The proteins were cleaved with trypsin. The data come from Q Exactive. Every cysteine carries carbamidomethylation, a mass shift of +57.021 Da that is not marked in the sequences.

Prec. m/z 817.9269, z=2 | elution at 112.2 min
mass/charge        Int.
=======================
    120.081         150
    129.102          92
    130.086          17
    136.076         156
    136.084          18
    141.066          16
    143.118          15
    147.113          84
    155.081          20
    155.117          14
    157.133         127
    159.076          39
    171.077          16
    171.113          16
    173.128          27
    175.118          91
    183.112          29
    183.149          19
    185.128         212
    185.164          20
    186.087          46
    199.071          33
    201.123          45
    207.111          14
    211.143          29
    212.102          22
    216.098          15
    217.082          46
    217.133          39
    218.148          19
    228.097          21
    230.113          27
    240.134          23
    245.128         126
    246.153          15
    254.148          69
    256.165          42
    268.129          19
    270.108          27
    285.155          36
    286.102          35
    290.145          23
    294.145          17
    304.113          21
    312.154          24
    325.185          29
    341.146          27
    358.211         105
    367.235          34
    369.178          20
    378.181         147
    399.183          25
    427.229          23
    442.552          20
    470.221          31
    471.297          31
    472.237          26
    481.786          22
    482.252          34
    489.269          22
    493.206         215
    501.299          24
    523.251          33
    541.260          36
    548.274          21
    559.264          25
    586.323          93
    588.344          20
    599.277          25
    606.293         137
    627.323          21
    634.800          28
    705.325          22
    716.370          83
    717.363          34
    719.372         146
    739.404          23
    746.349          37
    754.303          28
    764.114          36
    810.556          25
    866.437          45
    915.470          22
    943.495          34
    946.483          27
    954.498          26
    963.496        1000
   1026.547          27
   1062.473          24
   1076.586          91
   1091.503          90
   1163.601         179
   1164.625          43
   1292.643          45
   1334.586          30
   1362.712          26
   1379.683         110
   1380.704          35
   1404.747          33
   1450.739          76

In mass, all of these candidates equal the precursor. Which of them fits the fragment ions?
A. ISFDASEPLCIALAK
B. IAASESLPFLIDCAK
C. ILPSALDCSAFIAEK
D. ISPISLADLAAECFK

The answer is B, IAASESLPFLIDCAK. The number of matched b and y ions is 3 for A, 18 for B, 1 for C and 2 for D.

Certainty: 99%
Peak identities:
963.496: y8
493.206: y4
185.128: b2
1163.601: y10
120.081: imm. F
378.181: y3
719.372: y6
606.293: y5
157.133: a2
245.128: PF internal
1379.683: y12
358.211: LPF internal
586.323: PFLID internal
129.102: y1-18
1076.586: y9
147.113: y1
1450.739: y13
217.082: SE internal
1292.643: y11
201.123: y2-17
866.437: y7
256.165: b3
217.133: PF-28 internal
159.076: AS internal
746.349: PFLIDC internal
541.260: b6-18
286.102: SES-18 internal
717.363: y13-17^2
482.252: y8^2
199.071: SE-18 internal
471.297: LPFL internal
211.143: LP internal
325.185: b4-18
230.113: AAS internal
946.483: y8-17
472.237: b5
559.264: b6
489.269: FLID internal
212.102: AAS-18 internal
304.113: SES internal
183.149: LP-28 internal
218.148: y2
130.086: y1-17
141.066: AS-18 internal